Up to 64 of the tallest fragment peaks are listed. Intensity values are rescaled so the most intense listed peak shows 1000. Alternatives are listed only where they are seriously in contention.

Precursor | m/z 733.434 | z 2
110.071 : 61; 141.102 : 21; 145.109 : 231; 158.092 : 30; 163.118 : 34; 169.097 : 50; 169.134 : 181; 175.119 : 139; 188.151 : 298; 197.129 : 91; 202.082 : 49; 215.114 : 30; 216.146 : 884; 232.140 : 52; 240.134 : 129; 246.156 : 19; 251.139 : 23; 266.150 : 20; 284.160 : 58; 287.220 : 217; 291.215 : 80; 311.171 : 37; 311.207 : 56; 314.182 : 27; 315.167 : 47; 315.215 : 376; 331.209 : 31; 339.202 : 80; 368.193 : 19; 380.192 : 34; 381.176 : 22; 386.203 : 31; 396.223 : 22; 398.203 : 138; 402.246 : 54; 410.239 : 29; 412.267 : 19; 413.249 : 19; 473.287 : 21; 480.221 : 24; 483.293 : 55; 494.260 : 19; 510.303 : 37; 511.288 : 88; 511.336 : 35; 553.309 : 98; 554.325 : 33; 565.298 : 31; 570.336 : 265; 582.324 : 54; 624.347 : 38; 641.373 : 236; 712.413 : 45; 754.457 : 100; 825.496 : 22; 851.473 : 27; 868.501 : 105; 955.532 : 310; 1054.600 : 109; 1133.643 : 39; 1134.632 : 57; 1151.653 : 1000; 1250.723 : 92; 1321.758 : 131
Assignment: [iTRAQ4plex]-AVPVSNIAPAAVGR, 0.99
Modifications: an iTRAQ 4-plex tag on the N-terminus; Theoretical neutral mass: 1464.8534 Da; Share of listed intensity explained: 89%; Backbone bonds with an ion: 13 of 13; Protein: Pyridoxal-dependent decarboxylase domain-containing protein 1 (Pdxdc1, Q99K01); Species: Mus musculus; Measured neutral mass: 1464.853 Da
Peak identities:
175.119  y1+
232.140  y2+
331.209  y3+
402.246  y4+
473.287  y5+
570.336  y6+
641.373  y7+
754.457  y8+
868.501  y9+
955.532  y10+
1054.600  y11+
1151.653  y12+
1250.723  y13+
216.146  b1+
315.215  b2+
412.267  b3+
511.336  b4+
712.413  b6+
825.496  b7+
158.092  y1-NH3+
215.114  y2-NH3+
314.182  y3-NH3+
553.309  y6-NH3+
624.347  y7-NH3+
851.473  y9-NH3+
1133.643  y12-H2O+
1134.632  y12-NH3+
188.151  a1+
287.220  a2+
141.102  int AP-CO
169.097  int AP
169.134  int VP-CO
197.129  int VP
202.082  int SN
240.134  int APA
266.150  int PVS-H2O
284.160  int PVS
311.171  int APAA
315.167  int SNI
339.202  int PAAV
386.203  int SNIA
396.223  int NIAP
398.203  int PVSN
511.288  int PVSNI
582.324  int PVSNIA
145.109  whole tag

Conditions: The sample was prepared from Mus musculus. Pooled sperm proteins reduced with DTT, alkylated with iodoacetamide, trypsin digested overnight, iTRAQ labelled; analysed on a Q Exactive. Sample conditions: material: sperm; itraq mix: Cmtm4 knockout and wild type. Digest: trypsin. Analysis was carried out on Q Exactive.